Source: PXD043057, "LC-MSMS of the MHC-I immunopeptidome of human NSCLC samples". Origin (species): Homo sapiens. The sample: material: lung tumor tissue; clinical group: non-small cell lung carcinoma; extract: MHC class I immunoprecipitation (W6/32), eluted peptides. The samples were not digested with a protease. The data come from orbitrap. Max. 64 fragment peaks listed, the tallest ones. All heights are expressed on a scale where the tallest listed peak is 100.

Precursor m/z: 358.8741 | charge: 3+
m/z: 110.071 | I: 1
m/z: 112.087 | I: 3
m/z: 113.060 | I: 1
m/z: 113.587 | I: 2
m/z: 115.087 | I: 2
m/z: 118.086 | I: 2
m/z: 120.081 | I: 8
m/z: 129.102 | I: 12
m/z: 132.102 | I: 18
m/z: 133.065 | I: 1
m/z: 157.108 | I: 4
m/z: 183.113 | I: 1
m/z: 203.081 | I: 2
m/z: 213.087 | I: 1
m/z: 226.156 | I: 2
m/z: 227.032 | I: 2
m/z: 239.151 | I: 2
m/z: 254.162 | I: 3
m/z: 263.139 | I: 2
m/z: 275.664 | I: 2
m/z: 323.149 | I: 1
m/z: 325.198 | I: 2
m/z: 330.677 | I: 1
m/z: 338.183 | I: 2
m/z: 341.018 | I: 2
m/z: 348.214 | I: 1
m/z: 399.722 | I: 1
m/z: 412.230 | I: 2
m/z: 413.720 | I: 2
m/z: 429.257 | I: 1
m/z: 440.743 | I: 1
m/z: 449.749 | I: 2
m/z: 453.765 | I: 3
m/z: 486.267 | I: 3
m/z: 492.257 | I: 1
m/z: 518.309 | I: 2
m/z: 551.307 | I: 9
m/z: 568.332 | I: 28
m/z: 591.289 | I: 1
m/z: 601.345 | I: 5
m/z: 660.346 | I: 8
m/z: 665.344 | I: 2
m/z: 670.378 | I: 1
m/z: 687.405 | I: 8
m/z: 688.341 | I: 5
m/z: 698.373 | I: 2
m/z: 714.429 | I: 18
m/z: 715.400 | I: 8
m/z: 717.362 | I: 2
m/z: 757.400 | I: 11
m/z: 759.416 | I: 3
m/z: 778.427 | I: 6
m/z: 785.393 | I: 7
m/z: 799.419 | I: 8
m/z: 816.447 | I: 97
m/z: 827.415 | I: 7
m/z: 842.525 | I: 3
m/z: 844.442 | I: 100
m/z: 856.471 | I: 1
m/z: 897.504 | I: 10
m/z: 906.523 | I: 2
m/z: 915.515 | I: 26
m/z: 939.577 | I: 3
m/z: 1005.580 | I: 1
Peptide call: RPASRFEVL
How sure: near certain
Mods: none; Mass error: +2.1 ppm; Backbone bonds with an ion: 7 of 8; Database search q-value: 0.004; Observed mass: 1073.600 Da; Stretches of unproven order: R1-P2
Matched peaks:
112.087  immonium R-NH3
120.081  immonium F
132.102  y1
254.162  b2
275.664  b5-H2O++
325.198  b3
412.230  b4
413.720  b7-H2O++
551.307  b5-NH3
568.332  b5
687.405  a6
688.341  int. PASRFE
698.373  b6-NH3
715.400  b6
816.447  a7
827.415  b7-NH3
844.442  b7